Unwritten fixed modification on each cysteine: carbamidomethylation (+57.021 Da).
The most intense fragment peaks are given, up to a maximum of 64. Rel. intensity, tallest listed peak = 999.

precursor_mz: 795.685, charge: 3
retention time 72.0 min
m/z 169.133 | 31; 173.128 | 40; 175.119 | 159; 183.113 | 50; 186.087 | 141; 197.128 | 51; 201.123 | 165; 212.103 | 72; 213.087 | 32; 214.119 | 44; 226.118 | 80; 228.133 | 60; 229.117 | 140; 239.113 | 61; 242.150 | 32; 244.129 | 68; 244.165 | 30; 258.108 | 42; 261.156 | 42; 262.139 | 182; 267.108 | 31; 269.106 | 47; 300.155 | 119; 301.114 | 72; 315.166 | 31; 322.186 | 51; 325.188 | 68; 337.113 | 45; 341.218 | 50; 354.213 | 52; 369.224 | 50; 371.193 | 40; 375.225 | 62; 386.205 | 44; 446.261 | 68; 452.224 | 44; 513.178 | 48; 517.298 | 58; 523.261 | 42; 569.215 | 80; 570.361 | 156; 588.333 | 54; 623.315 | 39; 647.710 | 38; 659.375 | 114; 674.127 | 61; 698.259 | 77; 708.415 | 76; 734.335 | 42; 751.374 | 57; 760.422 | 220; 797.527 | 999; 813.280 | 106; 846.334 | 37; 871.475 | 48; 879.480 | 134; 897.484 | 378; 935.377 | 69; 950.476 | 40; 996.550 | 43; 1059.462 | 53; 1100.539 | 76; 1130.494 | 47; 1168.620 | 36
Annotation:
* 262.139 = y2
* 375.225 = y3
* 446.261 = y4
* 517.298 = y5
* 588.333 = y6
* 659.375 = y7
* 760.422 = y8
* 897.484 = y9
* 996.550 = y10
* 1168.620 = y12
* 186.087 = b2
* 301.114 = b3
* 569.215 = b5
* 698.259 = b6
* 813.280 = b7
* 244.129 = y2-H2O
* 879.480 = y9-H2O
* 214.119 = int. AAA
* 300.155 = int. ALD
* 315.166 = int. TAAA
* 371.193 = int. AALD
* 513.178 = int. DMHE
Rank 1: NADMHEDM[+15.9949]QETAVHTAAAALDK (prob. 99%)
PTMs: oxidation on M8
Elemental formula: C96H153N29O38S2
Bonds covered: 15 of 21
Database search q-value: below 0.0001
Taxon: Schistosoma mansoni
Order not shown by the fragments: N1-A2, M4-H5, M8-E10, T11-A12, D21-K22

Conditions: Taxon: Schistosoma mansoni. Digestion enzyme: trypsin.